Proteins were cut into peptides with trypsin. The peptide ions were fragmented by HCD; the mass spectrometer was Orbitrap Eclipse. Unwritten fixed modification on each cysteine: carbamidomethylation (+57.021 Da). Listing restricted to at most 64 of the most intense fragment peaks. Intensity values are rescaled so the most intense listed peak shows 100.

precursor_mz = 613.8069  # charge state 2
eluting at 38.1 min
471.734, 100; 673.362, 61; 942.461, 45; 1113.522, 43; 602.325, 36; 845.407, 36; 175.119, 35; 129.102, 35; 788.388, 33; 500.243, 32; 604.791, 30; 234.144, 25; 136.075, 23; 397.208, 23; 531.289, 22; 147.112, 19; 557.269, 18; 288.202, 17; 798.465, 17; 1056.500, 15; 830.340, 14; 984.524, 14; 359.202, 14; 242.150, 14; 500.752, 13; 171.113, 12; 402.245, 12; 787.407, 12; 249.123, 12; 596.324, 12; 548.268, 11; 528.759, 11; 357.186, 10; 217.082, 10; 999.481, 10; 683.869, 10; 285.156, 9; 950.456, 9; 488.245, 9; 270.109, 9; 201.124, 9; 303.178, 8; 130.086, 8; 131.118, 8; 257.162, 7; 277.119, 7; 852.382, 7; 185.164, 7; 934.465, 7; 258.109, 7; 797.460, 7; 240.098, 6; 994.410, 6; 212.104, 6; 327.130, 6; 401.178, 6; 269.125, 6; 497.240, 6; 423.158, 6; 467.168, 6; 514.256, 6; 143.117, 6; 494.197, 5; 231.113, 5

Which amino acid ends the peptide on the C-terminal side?
Arginine (R)

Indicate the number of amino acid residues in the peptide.
Residues: 13.

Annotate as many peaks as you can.
175.119 [y1] | 303.178 [y2] | 402.245 [y3] | 531.289 [y4] | 602.325 [y5] | 673.362 [y6] | 788.388 [y7] | 845.407 [y8] | 942.461 [y9] | 471.734 [y9++] | 999.481 [y10] | 500.243 [y10++] | 1056.500 [y11] | 528.759 [y11++] | 1113.522 [y12] | 557.269 [y12++] | 171.113 [b2] | 285.156 [b4] | 514.256 [y4-NH3] | 548.268 [y12-H2O++] | 143.117 [a2] | 257.162 [a4] | 212.104 [GGP internal] | 258.109 [DAA internal] | 269.125 [GGGP internal] | 270.109 [PGD internal] | 327.130 [GPGD internal]

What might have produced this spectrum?
* IGGGPGDAAEVQR [confident]